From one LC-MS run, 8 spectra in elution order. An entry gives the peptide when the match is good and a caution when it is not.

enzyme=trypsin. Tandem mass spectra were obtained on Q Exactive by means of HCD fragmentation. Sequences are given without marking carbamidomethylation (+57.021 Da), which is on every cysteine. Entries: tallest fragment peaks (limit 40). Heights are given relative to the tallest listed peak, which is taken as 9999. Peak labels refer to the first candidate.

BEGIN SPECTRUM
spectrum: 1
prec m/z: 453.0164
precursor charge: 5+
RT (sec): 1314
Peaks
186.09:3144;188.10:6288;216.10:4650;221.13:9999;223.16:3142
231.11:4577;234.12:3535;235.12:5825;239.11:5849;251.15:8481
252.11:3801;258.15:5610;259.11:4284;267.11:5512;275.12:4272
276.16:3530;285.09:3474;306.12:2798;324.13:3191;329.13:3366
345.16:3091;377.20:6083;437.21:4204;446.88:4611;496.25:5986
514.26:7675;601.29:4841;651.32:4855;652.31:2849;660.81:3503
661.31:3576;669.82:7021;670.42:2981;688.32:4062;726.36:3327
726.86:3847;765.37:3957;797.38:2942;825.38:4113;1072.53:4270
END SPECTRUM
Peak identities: 188.10 (a(2)) | 216.10 (b(2)) | 223.16 (LH-CO internal) | 239.11 (HT internal) | 251.15 (LH internal) | 252.11 (HN internal) | 258.15 (y(2)-H2O) | 267.11 (HE internal) | 275.12 (HH internal) | 276.16 (y(2)) | 306.12 (HEG-H2O internal) | 324.13 (HEG internal) | 345.16 (b(3)-H2O) | 377.20 (y(3)) | 446.88 (y(11)³⁺) | 496.25 (y(4)-H2O) | 514.26 (y(4)) | 601.29 (y(10)²⁺) | 651.32 (y(5)) | 660.81 (y(11)-H2O²⁺) | 661.31 (y(11)-NH3²⁺) | 669.82 (y(11)²⁺) | 726.36 (y(12)²⁺) | 726.86 (y(12)²⁺ 13C) | 765.37 (y(6)) | 1072.53 (y(9))
Candidate sequences:
1) NTFTCSVLHEGLHNHHTEK	99%
Chemical formula: C96H145N31O31S

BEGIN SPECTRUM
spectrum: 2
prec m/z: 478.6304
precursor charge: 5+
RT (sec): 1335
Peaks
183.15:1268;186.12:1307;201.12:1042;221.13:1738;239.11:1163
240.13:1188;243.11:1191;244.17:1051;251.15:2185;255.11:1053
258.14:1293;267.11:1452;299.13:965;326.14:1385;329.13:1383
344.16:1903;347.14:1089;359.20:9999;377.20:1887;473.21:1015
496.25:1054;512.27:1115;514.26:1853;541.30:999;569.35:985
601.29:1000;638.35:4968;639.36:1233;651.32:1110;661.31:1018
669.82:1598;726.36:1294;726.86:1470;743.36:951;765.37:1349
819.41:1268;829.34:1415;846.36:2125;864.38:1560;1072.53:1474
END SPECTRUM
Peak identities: 243.11 (b(3)) | 258.14 (y(2)-H2O) | 326.14 (b(4)-H2O) | 329.13 (CSV-H2O internal) | 344.16 (b(4)) | 347.14 (CSV internal) | 377.20 (y(3)) | 473.21 (b(5)-H2O) | 496.25 (y(4)-H2O) | 514.26 (y(4)) | 601.29 (y(10)²⁺) | 651.32 (y(5)) | 661.31 (y(11)-NH3²⁺) | 669.82 (y(11)²⁺) | 726.36 (y(12)²⁺) | 765.37 (y(6)) | 819.41 (y(14)²⁺) | 1072.53 (y(9))
Candidate sequences:
1) AGNTFTCSVLHEGLHNHHTEK	99%
Chemical formula: C101H153N33O33S

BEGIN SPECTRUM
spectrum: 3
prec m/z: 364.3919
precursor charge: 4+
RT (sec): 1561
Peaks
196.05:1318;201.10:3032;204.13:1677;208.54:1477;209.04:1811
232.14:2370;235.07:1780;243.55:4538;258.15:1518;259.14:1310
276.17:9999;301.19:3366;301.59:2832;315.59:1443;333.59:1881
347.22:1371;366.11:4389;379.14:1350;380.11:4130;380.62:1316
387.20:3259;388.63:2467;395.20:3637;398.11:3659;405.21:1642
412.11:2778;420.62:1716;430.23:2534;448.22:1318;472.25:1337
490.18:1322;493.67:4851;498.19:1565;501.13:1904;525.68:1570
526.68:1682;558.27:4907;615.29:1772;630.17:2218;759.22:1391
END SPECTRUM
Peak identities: 235.07 (b(2)) | 258.15 (y(2)-H2O) | 259.14 (y(2)-NH3) | 276.17 (y(2)) | 387.20 (y(3)-H2O) | 405.21 (y(3)) | 501.13 (b(4)-CH4SO) | 630.17 (b(5)-CH4SO)
Candidate sequences:
1) SM(ox)YEEEINETR with a calcium ion in place of two protons (+37.947 Da); the site is not settled	35%

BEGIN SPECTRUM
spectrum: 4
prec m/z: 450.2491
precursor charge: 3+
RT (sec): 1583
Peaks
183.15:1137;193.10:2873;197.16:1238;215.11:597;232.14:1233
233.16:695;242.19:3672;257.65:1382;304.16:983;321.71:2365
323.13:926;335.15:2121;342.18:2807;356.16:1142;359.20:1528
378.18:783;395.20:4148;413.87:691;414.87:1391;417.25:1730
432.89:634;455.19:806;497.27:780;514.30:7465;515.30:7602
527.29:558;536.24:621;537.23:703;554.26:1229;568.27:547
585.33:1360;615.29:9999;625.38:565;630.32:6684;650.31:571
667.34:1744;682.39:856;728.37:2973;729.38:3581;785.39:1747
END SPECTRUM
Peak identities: 257.65 (y(4)²⁺) | 304.16 (y(2)) | 417.25 (y(3)) | 455.19 (N(-nh3)NKD internal) | 497.27 (y(4)-NH3) | 514.30 (y(4)) | 536.24 (b(5)-H2O) | 537.23 (b(5)-NH3) | 554.26 (b(5)) | 585.33 (y(5)) | 650.31 (b(6)-NH3) | 667.34 (b(6)) | 682.39 (y(6))
Candidate sequences:
1) VN(-nh3)NKDLPAPIER	35%
2) VNN(-nh3)KDLPAPIER	35%
The site of the modification is ambiguous.

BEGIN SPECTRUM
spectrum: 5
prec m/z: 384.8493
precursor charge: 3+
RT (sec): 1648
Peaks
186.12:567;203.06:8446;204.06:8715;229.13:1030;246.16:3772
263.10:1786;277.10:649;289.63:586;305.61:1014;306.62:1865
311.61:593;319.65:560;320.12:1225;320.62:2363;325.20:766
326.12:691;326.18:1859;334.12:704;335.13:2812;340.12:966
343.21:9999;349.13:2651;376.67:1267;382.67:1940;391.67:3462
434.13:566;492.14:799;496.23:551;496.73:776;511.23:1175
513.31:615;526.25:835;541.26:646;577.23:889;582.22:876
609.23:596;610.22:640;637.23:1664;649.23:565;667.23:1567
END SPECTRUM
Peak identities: 229.13 (y(2)-NH3) | 246.16 (y(2)) | 325.20 (y(3)-H2O) | 326.18 (y(3)-NH3) | 343.21 (y(3)) | 513.31 (y(5)) | 541.26 (y(10)²⁺)
Candidate sequences:
1) ASNLESGIPAR + a calcium ion in place of two protons (+37.947 Da) (site open)	40%

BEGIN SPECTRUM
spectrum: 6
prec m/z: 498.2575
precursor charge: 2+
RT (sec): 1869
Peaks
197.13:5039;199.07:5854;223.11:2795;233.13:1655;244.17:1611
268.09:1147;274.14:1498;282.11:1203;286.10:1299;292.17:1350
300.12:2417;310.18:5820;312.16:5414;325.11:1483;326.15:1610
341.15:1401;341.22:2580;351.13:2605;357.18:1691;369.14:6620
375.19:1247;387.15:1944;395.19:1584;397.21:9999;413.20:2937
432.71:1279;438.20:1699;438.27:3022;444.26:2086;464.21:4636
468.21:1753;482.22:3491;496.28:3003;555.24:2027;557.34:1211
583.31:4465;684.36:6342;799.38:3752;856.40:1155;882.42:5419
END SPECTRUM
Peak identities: 197.13 (b(2)) | 274.14 (SVS internal) | 292.17 (y(2)-H2O) | 310.18 (y(2)) | 312.16 (b(3)) | 375.19 (TSVS internal) | 395.19 (b(4)-H2O) | 397.21 (y(3)) | 413.20 (b(4)) | 482.22 (b(5)-H2O) | 496.28 (y(4)) | 583.31 (y(5)) | 684.36 (y(6)) | 799.38 (y(7)) | 856.40 (y(8))
Candidate sequences:
1) (+26)-IGDTSVSYK	90%
Protein: Lamin-B1 (LMNB1, P20700)

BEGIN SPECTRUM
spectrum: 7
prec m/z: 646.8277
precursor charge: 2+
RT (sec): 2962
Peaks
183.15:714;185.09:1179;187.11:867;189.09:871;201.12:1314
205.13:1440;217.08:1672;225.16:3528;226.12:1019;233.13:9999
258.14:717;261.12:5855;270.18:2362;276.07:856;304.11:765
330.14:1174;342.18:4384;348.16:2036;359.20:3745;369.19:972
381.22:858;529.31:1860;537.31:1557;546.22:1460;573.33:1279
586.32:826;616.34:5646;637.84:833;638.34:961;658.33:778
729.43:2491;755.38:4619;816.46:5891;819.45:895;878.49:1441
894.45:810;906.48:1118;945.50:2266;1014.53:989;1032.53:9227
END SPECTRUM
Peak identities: 185.09 (PS internal) | 189.09 (SE-CO internal) | 201.12 (SI internal) | 217.08 (SE internal) | 233.13 (a(2)) | 258.14 (ISG internal) | 261.12 (b(2)) | 304.11 (SES internal) | 330.14 (b(3)-H2O) | 342.18 (y(3)-NH3) | 348.16 (b(3)) | 359.20 (y(3)) | 529.31 (y(5)) | 546.22 (b(5)-H2O) | 616.34 (y(6)) | 729.43 (y(7)) | 816.46 (y(8)) | 945.50 (y(9)) | 1014.53 (y(10)-H2O) | 1032.53 (y(10))
Candidate sequences:
1) (+26)-YASESISGIPSR	80%

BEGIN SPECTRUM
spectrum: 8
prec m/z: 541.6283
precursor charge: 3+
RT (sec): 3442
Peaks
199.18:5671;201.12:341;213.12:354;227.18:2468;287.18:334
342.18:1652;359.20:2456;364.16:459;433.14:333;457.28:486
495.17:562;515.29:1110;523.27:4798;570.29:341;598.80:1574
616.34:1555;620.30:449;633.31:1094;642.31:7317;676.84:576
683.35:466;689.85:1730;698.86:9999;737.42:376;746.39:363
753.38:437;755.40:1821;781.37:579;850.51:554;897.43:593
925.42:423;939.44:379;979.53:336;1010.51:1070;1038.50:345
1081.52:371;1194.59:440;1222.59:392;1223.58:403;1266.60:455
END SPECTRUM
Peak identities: 199.18 (a(2)) | 201.12 (IS internal) | 227.18 (b(2)) | 342.18 (y(3)-NH3) | 359.20 (y(3)) | 515.29 (y(5)) | 570.29 (y(11)²⁺) | 598.80 (y(12)²⁺) | 616.34 (y(6)) | 633.31 (y(13)-H2O²⁺) | 642.31 (y(13)²⁺) | 689.85 (y(14)-H2O²⁺) | 698.86 (y(14)²⁺) | 746.39 (y(15)-H2O²⁺) | 755.40 (y(15)²⁺) | 1266.60 (y(13)-NH3)
Candidate sequences:
1) LLISGATSLETGVPSR and a sodium ion in place of a proton (+21.982 Da), position not fixed by the fragments	90%